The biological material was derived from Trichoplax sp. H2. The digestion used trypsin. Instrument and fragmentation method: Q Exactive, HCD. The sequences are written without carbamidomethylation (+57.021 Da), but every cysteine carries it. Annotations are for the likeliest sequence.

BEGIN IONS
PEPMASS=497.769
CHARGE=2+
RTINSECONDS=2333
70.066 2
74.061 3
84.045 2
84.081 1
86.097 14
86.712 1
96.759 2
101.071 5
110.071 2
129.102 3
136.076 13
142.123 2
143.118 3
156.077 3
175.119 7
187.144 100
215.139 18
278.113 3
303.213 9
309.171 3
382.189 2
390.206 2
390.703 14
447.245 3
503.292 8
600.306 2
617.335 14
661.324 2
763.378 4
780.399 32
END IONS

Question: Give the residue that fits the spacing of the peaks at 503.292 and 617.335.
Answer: The gap comes to 114.043. The residue that fits is asparagine (N), residue mass 114.043.

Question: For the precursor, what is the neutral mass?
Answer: 993.523 Da, which is the difference m/z − 1.00728 multiplied by 2.

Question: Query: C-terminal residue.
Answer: Residue: arginine (R).

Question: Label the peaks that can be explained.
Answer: 175.119 y1, 303.213 y2, 503.292 y4, 617.335 y5, 309.171 y5²⁺, 780.399 y6, 390.703 y6²⁺, 447.245 y7²⁺, 215.139 b2, 600.306 y5-NH3, 763.378 y6-NH3, 382.189 y6-NH3²⁺, 74.061 a1, 187.144 a2, 278.113 int YN, 84.045 imm E-H2O, 84.081 imm K-NH3, 86.097 imm L/I, 136.076 imm Y

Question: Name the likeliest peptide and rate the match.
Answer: TIYNAEKR
Probability: 0.99